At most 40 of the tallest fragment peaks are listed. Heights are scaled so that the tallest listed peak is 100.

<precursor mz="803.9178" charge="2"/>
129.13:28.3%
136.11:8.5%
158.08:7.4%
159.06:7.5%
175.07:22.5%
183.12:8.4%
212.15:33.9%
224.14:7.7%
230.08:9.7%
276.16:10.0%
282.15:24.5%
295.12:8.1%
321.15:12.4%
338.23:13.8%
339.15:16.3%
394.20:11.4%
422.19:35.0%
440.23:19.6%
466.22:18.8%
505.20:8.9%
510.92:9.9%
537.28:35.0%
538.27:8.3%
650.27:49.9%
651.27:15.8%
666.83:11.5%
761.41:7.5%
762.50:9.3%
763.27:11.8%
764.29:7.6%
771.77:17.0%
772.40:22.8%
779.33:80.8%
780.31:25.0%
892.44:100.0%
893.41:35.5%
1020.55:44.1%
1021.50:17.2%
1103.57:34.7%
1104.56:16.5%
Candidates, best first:
  (-17.03)-QVAGTM(+15.99)KLELAQYR: 99%
Modifications: ammonia loss on the N-terminus and oxidation on M6 | Precursor mass error: +1.6 ppm | Share of listed intensity explained: 71% | Cleavages seen: 11 of 13 | Protein: ATP synthase F(1) complex subunit alpha, mitochondrial (Atp5f1a, Q03265) | Taxon: Mus musculus
Explained peaks:
136.11 imm Y
158.08 y1-NH3
175.07 y1
183.12 a2
282.15 b3
321.15 b4-H2O or y2-NH3
338.23 y2
339.15 b4
422.19 b5-H2O
440.23 b5
466.22 y3
510.92 y8++
537.28 y4
538.27 y4 isotope
650.27 y5
651.27 y5 isotope
761.41 y6-H2O
779.33 y6
780.31 y6 isotope
892.44 y7
893.41 y7 isotope
1020.55 y8
1021.50 y8 isotope

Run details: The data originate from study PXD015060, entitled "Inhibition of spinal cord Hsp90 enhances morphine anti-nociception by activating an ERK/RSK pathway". Origin (species): Mus musculus. Sample details: material: spinal cord lysate; extract: SDS-PAGE gel slice, in-gel trypsin digest. What were the spectra measured on? Orbitrap Fusion Lumos. Fragment tolerance: 0.5 m/z.